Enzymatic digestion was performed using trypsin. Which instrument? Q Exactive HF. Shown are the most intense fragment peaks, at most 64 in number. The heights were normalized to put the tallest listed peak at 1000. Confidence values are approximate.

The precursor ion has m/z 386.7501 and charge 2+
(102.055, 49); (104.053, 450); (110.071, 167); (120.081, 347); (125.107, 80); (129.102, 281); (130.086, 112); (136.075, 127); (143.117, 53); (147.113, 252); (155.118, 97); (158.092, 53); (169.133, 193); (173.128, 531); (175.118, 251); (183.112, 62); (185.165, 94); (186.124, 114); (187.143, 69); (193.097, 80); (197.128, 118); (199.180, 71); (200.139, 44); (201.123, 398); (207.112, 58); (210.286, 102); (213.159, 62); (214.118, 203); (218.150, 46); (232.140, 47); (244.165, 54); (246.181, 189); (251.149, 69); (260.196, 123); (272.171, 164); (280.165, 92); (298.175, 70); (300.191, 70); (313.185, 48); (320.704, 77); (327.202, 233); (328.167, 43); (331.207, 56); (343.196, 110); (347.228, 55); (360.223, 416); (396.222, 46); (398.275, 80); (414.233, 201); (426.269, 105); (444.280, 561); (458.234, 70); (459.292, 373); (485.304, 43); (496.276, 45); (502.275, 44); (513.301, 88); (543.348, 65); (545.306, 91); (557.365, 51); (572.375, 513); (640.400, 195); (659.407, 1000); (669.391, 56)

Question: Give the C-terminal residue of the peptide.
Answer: The residue is lysine (K).

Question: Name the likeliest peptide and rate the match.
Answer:
1. LSKPSLK: high, 98%

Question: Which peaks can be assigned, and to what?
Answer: {"129.102": "y_1-H2O", "130.086": "y_1-NH3", "147.113": "y_1", "173.128": "a_2", "183.112": "b_2-H2O", "201.123": "b_2", "260.196": "y_2", "280.165": "internal PSL-H2O", "298.175": "internal PSL", "313.185": "internal SKP", "347.228": "y_3", "398.275": "a_4", "426.269": "b_4", "444.280": "y_4", "485.304": "a_5", "496.276": "b_5-NH3", "513.301": "b_5", "572.375": "y_5", "659.407": "y_6"}

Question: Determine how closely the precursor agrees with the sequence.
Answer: The m/z calculates to 386.7500, so the error is +0.3 ppm.

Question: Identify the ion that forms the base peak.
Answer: m/z 659.407, ion y_6, the last 6 residues (SKPSLK), charge 1+.